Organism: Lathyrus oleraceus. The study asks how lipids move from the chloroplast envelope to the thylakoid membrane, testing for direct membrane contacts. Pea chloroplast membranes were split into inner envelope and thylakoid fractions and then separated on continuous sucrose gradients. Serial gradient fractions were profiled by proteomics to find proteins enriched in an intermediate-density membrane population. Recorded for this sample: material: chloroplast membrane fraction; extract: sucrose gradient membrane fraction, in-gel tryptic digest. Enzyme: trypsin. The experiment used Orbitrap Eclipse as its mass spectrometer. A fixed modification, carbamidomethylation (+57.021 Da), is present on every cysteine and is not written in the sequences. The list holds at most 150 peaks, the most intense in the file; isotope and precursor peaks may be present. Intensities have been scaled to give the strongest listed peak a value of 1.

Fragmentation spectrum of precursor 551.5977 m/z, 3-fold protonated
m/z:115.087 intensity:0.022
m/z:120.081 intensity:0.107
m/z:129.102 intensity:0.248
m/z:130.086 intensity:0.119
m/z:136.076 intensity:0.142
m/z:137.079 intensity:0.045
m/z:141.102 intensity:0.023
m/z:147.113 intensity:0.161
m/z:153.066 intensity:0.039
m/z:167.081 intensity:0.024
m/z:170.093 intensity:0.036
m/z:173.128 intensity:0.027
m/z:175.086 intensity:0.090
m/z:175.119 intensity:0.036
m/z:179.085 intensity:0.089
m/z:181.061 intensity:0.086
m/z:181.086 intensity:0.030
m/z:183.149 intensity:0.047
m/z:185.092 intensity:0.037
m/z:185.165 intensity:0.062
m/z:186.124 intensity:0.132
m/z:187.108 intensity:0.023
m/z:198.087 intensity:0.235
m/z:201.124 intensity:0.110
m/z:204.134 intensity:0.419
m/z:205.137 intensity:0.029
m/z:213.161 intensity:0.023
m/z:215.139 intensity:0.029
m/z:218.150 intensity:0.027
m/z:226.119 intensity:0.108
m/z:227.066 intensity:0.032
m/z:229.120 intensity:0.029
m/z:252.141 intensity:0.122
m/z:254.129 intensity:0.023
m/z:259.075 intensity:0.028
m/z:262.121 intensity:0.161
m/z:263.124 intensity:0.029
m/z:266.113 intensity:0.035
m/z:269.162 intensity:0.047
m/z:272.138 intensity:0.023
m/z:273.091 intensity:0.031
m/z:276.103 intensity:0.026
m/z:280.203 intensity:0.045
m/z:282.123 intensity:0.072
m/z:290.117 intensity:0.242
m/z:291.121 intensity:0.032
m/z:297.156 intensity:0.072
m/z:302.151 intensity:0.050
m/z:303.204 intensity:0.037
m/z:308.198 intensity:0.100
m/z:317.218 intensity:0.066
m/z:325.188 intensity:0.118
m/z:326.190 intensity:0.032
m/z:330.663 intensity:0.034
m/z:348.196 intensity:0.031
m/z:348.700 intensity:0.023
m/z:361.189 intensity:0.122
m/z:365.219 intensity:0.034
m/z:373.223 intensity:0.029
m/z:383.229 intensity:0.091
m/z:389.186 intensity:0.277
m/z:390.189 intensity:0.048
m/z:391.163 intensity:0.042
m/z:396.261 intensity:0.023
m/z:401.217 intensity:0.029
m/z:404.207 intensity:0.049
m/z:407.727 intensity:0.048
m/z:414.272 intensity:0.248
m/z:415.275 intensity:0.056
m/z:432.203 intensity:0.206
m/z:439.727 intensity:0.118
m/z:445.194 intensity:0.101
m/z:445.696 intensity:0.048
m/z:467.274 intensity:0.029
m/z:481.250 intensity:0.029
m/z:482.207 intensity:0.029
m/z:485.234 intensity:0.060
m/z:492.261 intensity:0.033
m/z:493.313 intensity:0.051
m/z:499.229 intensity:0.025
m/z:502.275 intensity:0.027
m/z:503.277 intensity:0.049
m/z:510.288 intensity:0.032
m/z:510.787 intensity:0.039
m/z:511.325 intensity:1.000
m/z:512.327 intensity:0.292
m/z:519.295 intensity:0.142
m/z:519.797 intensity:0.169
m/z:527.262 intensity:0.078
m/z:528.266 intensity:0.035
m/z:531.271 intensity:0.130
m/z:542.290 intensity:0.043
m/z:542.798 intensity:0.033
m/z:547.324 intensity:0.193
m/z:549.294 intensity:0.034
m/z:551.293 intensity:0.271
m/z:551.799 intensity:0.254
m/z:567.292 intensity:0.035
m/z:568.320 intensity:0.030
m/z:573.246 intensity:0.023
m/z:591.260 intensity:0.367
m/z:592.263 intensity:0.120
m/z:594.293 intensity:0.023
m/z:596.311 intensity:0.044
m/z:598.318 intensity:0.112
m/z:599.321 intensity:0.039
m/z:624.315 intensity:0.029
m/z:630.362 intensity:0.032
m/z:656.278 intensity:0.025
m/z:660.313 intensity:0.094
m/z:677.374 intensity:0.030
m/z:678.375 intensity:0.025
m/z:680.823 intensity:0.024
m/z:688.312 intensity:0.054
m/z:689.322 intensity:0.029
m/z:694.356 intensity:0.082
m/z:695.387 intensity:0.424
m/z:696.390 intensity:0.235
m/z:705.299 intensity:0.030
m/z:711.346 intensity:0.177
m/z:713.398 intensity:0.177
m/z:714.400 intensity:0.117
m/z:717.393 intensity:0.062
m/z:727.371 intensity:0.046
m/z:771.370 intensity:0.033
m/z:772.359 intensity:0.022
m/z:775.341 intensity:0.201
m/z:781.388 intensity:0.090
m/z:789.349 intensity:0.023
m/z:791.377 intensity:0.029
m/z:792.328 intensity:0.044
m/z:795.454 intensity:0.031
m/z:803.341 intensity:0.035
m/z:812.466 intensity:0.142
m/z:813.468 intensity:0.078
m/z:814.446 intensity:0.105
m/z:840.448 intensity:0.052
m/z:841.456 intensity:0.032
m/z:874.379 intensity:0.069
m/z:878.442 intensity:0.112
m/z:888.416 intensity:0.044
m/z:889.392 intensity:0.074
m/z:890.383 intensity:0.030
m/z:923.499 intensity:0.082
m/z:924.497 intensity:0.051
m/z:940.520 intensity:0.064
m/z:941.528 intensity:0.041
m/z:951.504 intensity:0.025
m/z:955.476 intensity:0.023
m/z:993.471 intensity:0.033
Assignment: RGM[Oxidation]AVEDPSM[Oxidation]PFGVK
Confidence: 0.95
Monoisotopic mass: 1651.7698 Da
Precursor error: +0.9 ppm
Backbone bonds with an ion: 10 of 14
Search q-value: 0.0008
Protein's organism: Pisum sativum
Stretches of unproven order: R1-M3, P11-F12, G13-V14
Annotated peaks: y1-H2O+ = 129.102 | b4+ = 432.203 | b7+ = 775.341 | y5+ = 547.324 | b7-CH4SO+ = 711.346 | y1+ = 147.113 | b5+ = 531.271 | y1-NH3+ = 130.086 | y8++ = 439.727 | y8+ = 878.442 | immonium F = 120.081 | y8-CH4SO+ = 814.446 | b6+ = 660.313 | y7+ = 781.388 | y6+ = 694.356 | y7-CH4SO+ = 717.393 | a5+ = 503.277 | a4+ = 404.207 | y8-CH4SO++ = 407.727 | b6-CH4SO+ = 596.311 | y3+ = 303.204 | b6++ = 330.663 | y9+ = 993.471 | y6-CH4SO+ = 630.362 | b3++ = 181.086 | b5-CH4SO+ = 467.274